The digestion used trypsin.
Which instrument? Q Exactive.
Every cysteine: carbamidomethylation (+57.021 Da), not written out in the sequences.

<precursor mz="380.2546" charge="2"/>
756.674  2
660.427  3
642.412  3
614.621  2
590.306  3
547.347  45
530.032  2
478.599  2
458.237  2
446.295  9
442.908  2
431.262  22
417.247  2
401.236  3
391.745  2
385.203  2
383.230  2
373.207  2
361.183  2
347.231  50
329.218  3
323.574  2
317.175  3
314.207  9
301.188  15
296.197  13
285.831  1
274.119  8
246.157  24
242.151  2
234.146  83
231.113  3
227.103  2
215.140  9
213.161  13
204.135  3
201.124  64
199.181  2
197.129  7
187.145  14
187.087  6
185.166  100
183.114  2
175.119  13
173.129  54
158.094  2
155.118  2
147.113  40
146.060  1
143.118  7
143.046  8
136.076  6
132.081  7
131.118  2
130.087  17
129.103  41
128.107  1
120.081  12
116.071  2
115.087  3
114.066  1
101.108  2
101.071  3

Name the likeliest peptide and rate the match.
VITVLSK
Estimated probability: 99%
Close rivals: n/a

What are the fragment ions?
m/z 101.108: immonium K
m/z 129.103: y1-H2O
m/z 130.087: y1-NH3
m/z 147.113: y1
m/z 173.129: int(TV-CO)
m/z 183.114: int(TV-H2O)
m/z 185.166: a2
m/z 201.124: int(TV)
m/z 213.161: b2
m/z 215.140: y4-NH3++
m/z 234.146: y2
m/z 296.197: b3-H2O
m/z 314.207: b3
m/z 329.218: y3-H2O
m/z 347.231: y3
m/z 446.295: y4
m/z 547.347: y5
m/z 660.427: y6

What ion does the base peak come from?
What appears at m/z 185.166 is a2, namely the first 2 residues (VI), charge 1+, minus CO.

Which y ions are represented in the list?
y1, y2, y3, y4, y5 and y6.

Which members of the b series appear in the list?
b2 and b3.